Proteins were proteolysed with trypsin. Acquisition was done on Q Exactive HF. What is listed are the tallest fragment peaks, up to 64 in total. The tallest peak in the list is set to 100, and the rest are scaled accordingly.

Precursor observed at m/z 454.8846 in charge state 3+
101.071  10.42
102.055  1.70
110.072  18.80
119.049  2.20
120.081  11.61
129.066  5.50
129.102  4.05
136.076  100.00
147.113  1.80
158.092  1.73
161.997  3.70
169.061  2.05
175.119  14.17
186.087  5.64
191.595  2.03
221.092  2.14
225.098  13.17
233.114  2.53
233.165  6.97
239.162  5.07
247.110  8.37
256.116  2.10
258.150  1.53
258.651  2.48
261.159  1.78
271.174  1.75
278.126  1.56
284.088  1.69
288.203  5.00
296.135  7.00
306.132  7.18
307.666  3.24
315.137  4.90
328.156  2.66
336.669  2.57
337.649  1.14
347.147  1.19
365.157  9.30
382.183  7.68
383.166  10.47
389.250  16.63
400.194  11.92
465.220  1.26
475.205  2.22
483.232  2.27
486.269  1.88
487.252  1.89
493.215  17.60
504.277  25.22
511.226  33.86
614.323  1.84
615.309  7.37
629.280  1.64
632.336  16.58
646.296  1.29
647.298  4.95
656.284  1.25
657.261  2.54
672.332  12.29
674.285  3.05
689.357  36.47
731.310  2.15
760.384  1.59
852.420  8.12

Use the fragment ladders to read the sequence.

Precursor (3+) at m/z 454.8846: neutral mass 1361.632 Da.

The y series is read from the C-terminus and starts from water plus a proton (19.018):
y1 175.119: +156.101 = R
y2 288.203: +113.084 = L/I
y3 389.250: +101.047 = T
y4 504.277: +115.027 = D
y5 632.336: +128.059 = Q
y6 689.357: +57.021 = G
y7 852.420: +163.063 = Y
MH+ minus the last y ion: 510.22 = a gap that this step does not resolve

b series, N-terminal end first, starting from the mass of a proton (1.007):
b2 225.098: +224.091 = a gap that may be H + S (this step gives no order)
b3 296.135: +71.037 = A
b4 383.166: +87.031 = S
b5 511.226: +128.060 = Q
b6 674.285: +163.059 = Y
b7 731.310: +57.025 = G

That gives <224.091>ASQYGQDTLR; these steps do not settle the rest. Leu and Ile weigh the same, so both are written L.

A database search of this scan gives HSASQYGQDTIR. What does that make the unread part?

224.091 Da is HS, whose residues add up to 224.091.
Whole peptide: calculated 1361.632 Da, measured 1361.632.

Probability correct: 0.99
Ions assigned: 101.07 [imm(Q)], 110.07 [imm(H)], 136.08 [imm(Y)], 158.09 [y1-NH3], 175.12 [y1], 186.09 [int. GQ], 221.09 [int. YG], 225.10 [b2], 247.11 [b5-H2O++], 256.12 [b5++], 271.17 [y2-NH3], 278.13 [b3-H2O], 288.20 [y2], 296.14 [b3], 307.67 [y5-H2O++], 336.67 [y6-NH3++], 337.65 [b6++], 365.16 [b4-H2O], 383.17 [b4], 389.25 [y3], 483.23 [a5], 486.27 [y4-H2O], 487.25 [y4-NH3], 493.22 [b5-H2O], 504.28 [y4], 511.23 [b5], 614.32 [y5-H2O], 615.31 [y5-NH3], 632.34 [y5], 646.30 [a6], 656.28 [b6-H2O], 657.26 [b6-NH3], 672.33 [y6-NH3], 674.29 [b6], 689.36 [y6], 731.31 [b7], 852.42 [y7]